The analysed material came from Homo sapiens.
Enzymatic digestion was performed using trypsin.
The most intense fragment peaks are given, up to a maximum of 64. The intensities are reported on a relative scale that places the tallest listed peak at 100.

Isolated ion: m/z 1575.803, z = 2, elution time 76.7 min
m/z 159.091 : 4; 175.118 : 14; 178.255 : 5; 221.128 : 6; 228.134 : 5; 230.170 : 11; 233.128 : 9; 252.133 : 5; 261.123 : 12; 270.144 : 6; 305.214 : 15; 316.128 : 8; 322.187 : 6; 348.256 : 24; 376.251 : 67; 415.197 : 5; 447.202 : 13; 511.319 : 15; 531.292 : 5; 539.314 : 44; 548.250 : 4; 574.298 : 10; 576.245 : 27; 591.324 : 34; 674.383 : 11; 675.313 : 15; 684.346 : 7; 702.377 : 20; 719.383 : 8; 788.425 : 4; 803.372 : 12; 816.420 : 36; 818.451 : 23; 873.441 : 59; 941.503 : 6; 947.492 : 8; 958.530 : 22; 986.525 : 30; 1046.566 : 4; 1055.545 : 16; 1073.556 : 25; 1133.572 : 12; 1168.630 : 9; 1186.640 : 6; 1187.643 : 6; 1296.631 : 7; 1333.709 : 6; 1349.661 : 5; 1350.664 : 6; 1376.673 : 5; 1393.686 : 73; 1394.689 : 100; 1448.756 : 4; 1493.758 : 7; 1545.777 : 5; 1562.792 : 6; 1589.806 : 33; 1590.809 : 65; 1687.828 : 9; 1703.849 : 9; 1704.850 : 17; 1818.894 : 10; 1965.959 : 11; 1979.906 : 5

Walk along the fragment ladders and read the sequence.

The precursor appears at m/z 1575.803 with charge 2+; its neutral mass is 3149.591 Da.

y series, read from the C-terminus, beginning at water plus a proton (19.018):
y1 175.118: +156.100 = R
y2 322.187: +147.069 = F
y? 591.324: +269.137 = a gap, not read here
y? 719.383: +128.059 = Q
y? 818.451: +99.068 = V
y? 947.492: +129.041 = E
y? 1133.572: +186.080 = W
y? 1296.631: +163.059 = Y
y? 1393.686: +97.055 = P
y? 1589.806: +196.120 = possibly P + V (order not shown)
y? 1703.849: +114.043 = N
Remainder from the last y ion to MH+: 1446.75 = a gap, not read here

The b ions, taken from the N-terminus, build up from a proton (1.007):
b1 376.251: +375.244 = A with the terminal +304.21
b2 539.314: +163.063 = Y
b3 702.377: +163.063 = Y
b4 816.420: +114.043 = N
b5 873.441: +57.021 = G
b6 986.525: +113.084 = L/I
b7 1073.556: +87.031 = S
b8 1186.640: +113.084 = L/I
b9 1333.709: +147.069 = F

Between the cleavages of b 1333.709 and y 1703.849, by the precursor mass: 114.05 = N

Together the steps give (tmtpro)-AYYNGLSLFNN<gap 196.120>PYWEVQ<gap 269.137>FR, with each open stretch written as its mass. I and L are not distinguished.

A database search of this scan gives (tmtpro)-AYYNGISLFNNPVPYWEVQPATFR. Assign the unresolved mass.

PV weighs 196.121, for the gap of 196.120.
PAT weighs 269.138, for the gap of 269.137.
Total: 3149.594 Da calculated, 3149.591 Da from the precursor.

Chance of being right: 99%
Matched peaks:
m/z 159.091: imm. W
m/z 175.118: y(1)+
m/z 228.134: int(VQ)
m/z 233.128: int(PY-CO)
m/z 252.133: int(PAT-H2O)
m/z 261.123: int(PY)
m/z 270.144: int(PAT)
m/z 305.214: whole tag
m/z 316.128: int(WE)
m/z 322.187: y(2)+
m/z 348.256: a(1)+
m/z 376.251: b(1)+
m/z 415.197: int(WEV)
m/z 447.202: int(PYW)
m/z 511.319: a(2)+
m/z 539.314: b(2)+
m/z 574.298: y(5)-NH3+
m/z 576.245: int(PYWE)
m/z 591.324: y(5)+
m/z 674.383: a(3)+
m/z 675.313: int(PYWEV)
m/z 702.377: b(3)+
m/z 719.383: y(6)+
m/z 788.425: a(4)+
m/z 803.372: int(PYWEVQ)
m/z 816.420: b(4)+
m/z 818.451: y(7)+
m/z 873.441: b(5)+
m/z 947.492: y(8)+
m/z 958.530: a(6)+
m/z 986.525: b(6)+
m/z 1055.545: b(7)-H2O+
m/z 1073.556: b(7)+
m/z 1133.572: y(9)+
m/z 1168.630: b(8)-H2O+
m/z 1186.640: b(8)+
m/z 1187.643: b(8)+ isotope
m/z 1296.631: y(10)+
m/z 1333.709: b(9)+
m/z 1376.673: y(11)-NH3+
m/z 1393.686: y(11)+
m/z 1394.689: y(11)+ isotope
m/z 1589.806: y(13)+
m/z 1703.849: y(14)+
m/z 1704.850: y(14)+ isotope